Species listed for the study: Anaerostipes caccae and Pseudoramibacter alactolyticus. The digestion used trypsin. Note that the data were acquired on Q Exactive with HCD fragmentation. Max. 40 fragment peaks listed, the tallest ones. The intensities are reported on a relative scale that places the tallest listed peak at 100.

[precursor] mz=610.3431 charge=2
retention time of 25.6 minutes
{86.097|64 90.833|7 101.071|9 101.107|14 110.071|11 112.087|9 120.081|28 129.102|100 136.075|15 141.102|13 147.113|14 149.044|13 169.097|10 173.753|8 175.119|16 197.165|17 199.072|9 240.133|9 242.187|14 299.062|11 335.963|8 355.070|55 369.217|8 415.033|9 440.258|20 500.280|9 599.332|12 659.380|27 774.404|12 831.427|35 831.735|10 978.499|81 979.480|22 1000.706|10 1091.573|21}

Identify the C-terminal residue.
Arginine, symbol R.

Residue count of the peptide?
Its length is 12 residues.

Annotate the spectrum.
86.097 (immonium L/I), 101.107 (a_1), 112.087 (immonium R-NH3), 120.081 (immonium F), 175.119 (y_1), 242.187 (b_2), 659.380 (y_7), 774.404 (y_8), 831.427 (y_9), 978.499 (y_10), 1091.573 (y_11)

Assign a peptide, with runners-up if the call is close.
KIFGN(deam)GALTAAR
ID confidence: 98%
Other possibilities: none

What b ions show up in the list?
b2.

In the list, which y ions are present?
y1, y7, y8, y9, y10 and y11.

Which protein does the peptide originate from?
4-hydroxy-tetrahydrodipicolinate reductase (dapB, E6MK29, Pseudoramibacter alactolyticus), residues 226 to 237.

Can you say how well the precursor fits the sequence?
Error -0.3 ppm vs. calculated m/z 610.3433.